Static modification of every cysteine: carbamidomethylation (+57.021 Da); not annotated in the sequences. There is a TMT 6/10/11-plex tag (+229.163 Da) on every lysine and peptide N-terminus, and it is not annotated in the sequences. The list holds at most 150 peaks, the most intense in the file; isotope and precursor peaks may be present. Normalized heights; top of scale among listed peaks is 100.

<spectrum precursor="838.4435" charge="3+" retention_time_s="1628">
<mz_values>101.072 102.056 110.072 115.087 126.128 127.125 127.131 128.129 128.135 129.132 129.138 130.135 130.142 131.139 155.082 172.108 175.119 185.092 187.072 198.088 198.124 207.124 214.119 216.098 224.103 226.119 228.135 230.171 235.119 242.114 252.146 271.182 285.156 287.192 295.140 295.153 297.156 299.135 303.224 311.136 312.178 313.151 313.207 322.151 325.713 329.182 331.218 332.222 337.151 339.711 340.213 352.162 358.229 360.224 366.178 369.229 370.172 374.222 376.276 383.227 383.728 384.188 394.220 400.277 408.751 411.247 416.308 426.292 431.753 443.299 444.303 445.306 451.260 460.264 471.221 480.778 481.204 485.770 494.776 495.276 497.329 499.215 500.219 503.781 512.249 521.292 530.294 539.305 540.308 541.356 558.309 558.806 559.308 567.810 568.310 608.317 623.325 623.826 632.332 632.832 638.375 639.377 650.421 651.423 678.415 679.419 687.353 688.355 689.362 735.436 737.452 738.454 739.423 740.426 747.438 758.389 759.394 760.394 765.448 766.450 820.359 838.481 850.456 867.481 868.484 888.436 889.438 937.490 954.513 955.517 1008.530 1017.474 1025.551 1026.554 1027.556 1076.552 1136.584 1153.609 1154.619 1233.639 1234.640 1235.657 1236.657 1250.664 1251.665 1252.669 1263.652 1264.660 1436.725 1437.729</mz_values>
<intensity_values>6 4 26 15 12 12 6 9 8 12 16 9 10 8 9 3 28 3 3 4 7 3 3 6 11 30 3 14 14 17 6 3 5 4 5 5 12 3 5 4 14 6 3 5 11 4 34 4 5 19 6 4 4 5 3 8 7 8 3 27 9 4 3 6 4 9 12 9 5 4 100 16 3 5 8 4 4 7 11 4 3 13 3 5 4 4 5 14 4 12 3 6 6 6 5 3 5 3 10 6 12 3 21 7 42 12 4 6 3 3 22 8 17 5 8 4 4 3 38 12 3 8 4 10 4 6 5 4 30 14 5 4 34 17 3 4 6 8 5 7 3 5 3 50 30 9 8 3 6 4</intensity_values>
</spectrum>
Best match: TLPHSPGSAGEPQASQTVQVHR
Match confidence: 0.99
PTMs: only the fixed ones; Precursor error: +4.0 ppm; Source protein: Myomesin-3 (Myom3, A2ABU4); Location: 2-23; Order not shown by the fragments: none
Interpreted peaks:
m/z 444.30: b2
m/z 1250.66: y11
m/z 678.42: b4
m/z 765.45: b5
m/z 1025.55: y9
m/z 331.22: b1
m/z 1251.67: y11 13C
m/z 954.51: y8
m/z 226.12: internal-PQ
m/z 175.12: y1
m/z 383.23: b5²⁺
m/z 110.07: Imm-H
m/z 737.45: a5
m/z 650.42: a4
m/z 339.71: b4²⁺
m/z 1026.55: y9 13C
m/z 242.11: internal-SPG
m/z 739.42: y6
m/z 445.31: b2 13C
m/z 129.14: tag reporter
m/z 235.12: internal-PH
m/z 539.31: y4
m/z 230.17: intact tag
m/z 312.18: y2
m/z 955.52: y8 13C
m/z 499.22: internal-PGSAGE
m/z 129.13: tag reporter
m/z 679.42: b4 13C
m/z 126.13: tag reporter
m/z 416.31: a2
m/z 297.16: internal-PQA
m/z 766.45: b5 13C
m/z 638.38: y5
m/z 127.13: tag reporter
m/z 541.36: b3
m/z 494.78: b8-H2O²⁺
m/z 224.10: internal-SPG-H2O
m/z 867.48: y7
m/z 130.14: tag reporter
m/z 632.33: b11²⁺
m/z 130.14: tag reporter
m/z 1252.67: y11 13C2
m/z 426.29: b2-H2O
m/z 383.73: b5²⁺ 13C
m/z 411.25: y3
m/z 128.13: tag reporter
m/z 155.08: internal-PG
m/z 1263.65: b11
m/z 738.45: a5 13C
m/z 747.44: b5-H2O
m/z 1153.61: y10
m/z 374.22: b5-H2O²⁺
m/z 128.14: tag reporter
m/z 131.14: tag reporter
m/z 198.12: internal-PQ-CO
m/z 651.42: a4 13C
m/z 1233.64: y11-NH3
m/z 370.17: internal-PGSAG
m/z 216.10: internal-SQ
m/z 340.21: b4²⁺ 13C
m/z 313.15: internal-PGSA
m/z 101.07: Imm-Q
m/z 567.81: b10²⁺
m/z 1136.58: y10-NH3
m/z 127.13: tag reporter
m/z 559.31: b10-H2O²⁺ 13C
m/z 632.83: b11²⁺ 13C
m/z 558.81: b10-H2O²⁺
m/z 1436.73: y13
m/z 740.43: y6 13C
m/z 303.22: a1
m/z 568.31: b10²⁺ 13C
m/z 1235.66: a11
m/z 623.33: b11-H2O²⁺
m/z 1008.53: y9-NH3
m/z 295.15: y2-NH3
m/z 503.78: b8²⁺
m/z 530.29: b9-H2O²⁺
m/z 1154.62: y10 13C
m/z 322.15: internal-PHS
m/z 431.75: b6²⁺
m/z 460.26: b7²⁺
m/z 495.28: b8-H2O²⁺ 13C
m/z 868.48: y7 13C
m/z 521.29: y4-H2O
m/z 512.25: internal-PQASQ
m/z 850.46: y7-NH3
m/z 937.49: y8-NH3
m/z 102.06: Imm-E
m/z 332.22: b1 13C
m/z 540.31: y4 13C
m/z 329.18: internal-QTV
m/z 1437.73: y13 13C
m/z 384.19: internal-PQAS
m/z 198.09: internal-SQ-H2O
m/z 1264.66: b11 13C
m/z 394.22: y3-NH3
m/z 623.83: b11-H2O²⁺ 13C
m/z 185.09: internal-SP
m/z 1234.64: y11-NH3 13C
m/z 451.26: b7-H2O²⁺
m/z 228.14: internal-VQ
m/z 207.12: internal-PH-CO
m/z 639.38: y5 13C
m/z 1027.56: y9 13C2
m/z 1236.66: a11 13C
m/z 500.22: internal-PGSAGE 13C
m/z 187.07: internal-GE

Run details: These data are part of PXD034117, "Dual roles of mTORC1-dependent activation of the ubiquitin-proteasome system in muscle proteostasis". Organism of origin: Mus musculus. The sample: material: skeletal muscle. Protein cleavage by trypsin. Tandem mass spectra were obtained on Q Exactive HF.